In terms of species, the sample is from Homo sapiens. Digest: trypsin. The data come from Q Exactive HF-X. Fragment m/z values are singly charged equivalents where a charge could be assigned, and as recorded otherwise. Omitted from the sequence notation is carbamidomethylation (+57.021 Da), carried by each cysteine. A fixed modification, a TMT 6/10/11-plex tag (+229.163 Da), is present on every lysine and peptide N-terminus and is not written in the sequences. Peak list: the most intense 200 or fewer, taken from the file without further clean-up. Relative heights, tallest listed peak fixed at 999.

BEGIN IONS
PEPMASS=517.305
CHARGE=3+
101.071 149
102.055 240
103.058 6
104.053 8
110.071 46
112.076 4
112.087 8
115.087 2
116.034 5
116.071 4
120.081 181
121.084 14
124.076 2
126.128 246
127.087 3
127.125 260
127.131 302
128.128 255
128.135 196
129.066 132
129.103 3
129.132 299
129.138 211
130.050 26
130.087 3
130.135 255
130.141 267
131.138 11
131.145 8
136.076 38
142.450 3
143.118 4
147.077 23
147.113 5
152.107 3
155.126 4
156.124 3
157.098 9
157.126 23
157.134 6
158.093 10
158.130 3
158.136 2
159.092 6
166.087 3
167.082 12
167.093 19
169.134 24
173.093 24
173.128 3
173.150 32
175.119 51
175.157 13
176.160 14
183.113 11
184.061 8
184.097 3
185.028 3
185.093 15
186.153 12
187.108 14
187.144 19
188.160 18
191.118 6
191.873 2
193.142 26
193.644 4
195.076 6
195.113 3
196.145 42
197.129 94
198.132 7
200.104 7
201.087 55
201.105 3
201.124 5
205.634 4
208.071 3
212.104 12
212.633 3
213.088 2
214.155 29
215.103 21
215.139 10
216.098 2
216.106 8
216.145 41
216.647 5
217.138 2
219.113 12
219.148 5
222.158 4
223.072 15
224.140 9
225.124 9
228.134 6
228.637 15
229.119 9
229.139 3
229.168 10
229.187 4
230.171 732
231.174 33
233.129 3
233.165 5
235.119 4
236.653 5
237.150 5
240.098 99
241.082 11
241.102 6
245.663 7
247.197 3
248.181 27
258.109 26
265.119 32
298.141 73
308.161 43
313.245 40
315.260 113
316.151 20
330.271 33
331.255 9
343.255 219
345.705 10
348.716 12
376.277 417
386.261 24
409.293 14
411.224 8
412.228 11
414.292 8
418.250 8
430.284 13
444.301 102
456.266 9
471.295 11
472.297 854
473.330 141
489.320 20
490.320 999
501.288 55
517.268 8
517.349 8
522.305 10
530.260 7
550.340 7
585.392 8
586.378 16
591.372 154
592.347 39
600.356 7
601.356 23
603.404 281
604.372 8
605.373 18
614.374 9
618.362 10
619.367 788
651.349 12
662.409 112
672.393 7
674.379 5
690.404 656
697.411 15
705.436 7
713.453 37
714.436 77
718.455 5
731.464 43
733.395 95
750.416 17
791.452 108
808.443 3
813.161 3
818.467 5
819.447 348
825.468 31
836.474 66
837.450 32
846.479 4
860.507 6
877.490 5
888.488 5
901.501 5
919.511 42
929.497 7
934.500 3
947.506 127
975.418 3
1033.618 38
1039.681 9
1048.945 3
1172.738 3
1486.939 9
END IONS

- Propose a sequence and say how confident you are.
  IEFAEQINK
Reliability: 99%

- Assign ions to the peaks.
  Q immonium: 101.071
E immonium: 102.055
E immonium isotope: 103.058
F immonium: 120.081
F immonium isotope: 121.084
reporter ion: 126.128
reporter ion: 127.125
reporter ion: 127.131
reporter ion: 128.128
reporter ion: 128.135
reporter ion: 129.132
reporter ion: 129.138
reporter ion: 130.135
reporter ion: 130.141
reporter ion: 131.138
reporter ion: 131.145
int(AE-CO): 173.093
int(FA-CO): 191.118
int(AE): 201.087
int(FA): 219.113
int(IN): 228.134
whole tag: 230.171
whole tag isotope: 231.174
y2-NH3^2: 237.150
int(EQ-H2O): 240.098
int(EQ-H2O) isotope: 241.102
y2^2: 245.663
int(EQ): 258.109
a1: 315.260
b1: 343.255
y1: 376.277
a2: 444.301
b2: 472.297
y2: 490.320
y3-H2O: 585.392
y3-NH3: 586.378
a3: 591.372
b3-H2O: 601.356
y3: 603.404
b3: 619.367
a4: 662.409
b4-H2O: 672.393
b4: 690.404
y4-H2O: 713.453
y4-NH3: 714.436
y4: 731.464
a5: 791.452
b5: 819.447
y5: 860.507
a6: 919.511
b6-H2O: 929.497
b6: 947.506

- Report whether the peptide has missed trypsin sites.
  None.

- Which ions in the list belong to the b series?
  b1, b2, b3, b4, b5 and b6.

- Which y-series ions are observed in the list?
  y1, y2, y3, y4 and y5.